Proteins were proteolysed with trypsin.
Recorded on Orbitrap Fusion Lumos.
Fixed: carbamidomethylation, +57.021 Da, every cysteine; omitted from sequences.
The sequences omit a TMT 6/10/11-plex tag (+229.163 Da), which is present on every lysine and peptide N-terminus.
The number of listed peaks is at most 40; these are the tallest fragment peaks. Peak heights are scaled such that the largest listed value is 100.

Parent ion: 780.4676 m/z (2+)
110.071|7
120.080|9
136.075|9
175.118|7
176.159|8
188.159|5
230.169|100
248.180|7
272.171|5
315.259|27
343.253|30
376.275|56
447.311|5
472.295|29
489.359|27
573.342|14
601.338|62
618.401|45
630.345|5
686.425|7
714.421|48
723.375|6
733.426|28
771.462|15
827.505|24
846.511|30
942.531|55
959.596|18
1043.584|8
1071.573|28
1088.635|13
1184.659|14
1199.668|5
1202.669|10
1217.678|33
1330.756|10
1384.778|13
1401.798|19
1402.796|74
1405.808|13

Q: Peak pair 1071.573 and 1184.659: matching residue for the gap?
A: The spacing comes out at 113.086. That corresponds to leucine or isoleucine (L/I), residue mass 113.084.

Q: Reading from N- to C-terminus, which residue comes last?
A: Lysine, written K.

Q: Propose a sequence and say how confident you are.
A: IEEIIDELK 0.99

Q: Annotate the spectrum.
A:
y1: 376.275
y2: 489.359
y3: 618.401
y4: 733.426
y5: 846.511
y6: 959.596
y7: 1088.635
y8: 1217.678
b1: 343.253
b2: 472.295
b3: 601.338
b4: 714.421
b5: 827.505
b6: 942.531
b7: 1071.573
b8: 1184.659
y8-H2O: 1199.668
a1: 315.259
a3: 573.342
a4: 686.425
a7: 1043.584
precursor-H2O++: 771.462
whole tag: 230.169

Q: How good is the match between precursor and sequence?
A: The calculated m/z comes out at 780.4685, for an error of -1.1 ppm.